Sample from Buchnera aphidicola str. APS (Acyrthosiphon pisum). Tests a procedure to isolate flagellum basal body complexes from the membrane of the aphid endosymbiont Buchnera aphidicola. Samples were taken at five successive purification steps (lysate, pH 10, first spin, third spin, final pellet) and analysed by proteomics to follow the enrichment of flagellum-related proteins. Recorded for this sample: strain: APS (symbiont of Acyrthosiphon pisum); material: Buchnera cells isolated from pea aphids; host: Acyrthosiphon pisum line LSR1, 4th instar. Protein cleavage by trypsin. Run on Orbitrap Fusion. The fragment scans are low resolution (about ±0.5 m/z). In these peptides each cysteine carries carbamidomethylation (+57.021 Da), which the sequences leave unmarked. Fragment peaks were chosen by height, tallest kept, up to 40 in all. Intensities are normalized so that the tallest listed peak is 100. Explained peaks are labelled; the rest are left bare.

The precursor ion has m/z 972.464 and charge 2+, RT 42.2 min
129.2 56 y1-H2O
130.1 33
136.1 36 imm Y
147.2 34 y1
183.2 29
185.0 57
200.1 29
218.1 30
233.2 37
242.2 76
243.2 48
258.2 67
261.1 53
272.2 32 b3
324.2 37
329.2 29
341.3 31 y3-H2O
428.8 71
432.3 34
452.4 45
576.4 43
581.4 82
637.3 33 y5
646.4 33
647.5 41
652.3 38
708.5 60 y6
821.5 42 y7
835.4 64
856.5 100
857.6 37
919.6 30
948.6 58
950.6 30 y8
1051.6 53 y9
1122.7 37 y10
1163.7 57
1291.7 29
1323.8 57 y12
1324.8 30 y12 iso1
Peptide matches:
1. AAEEGYSNATEIADYLVK - 99%
Mods: none; Formula: C85H130N20O32; Matched intensity: 29%; Backbone bonds with an ion: 9 of 17; From protein: Argininosuccinate lyase (argH, P57159); Neutral mass: 1942.913 Da; Order not shown by the fragments: A1-E3, E4-Y6, S7-N8, D14-V17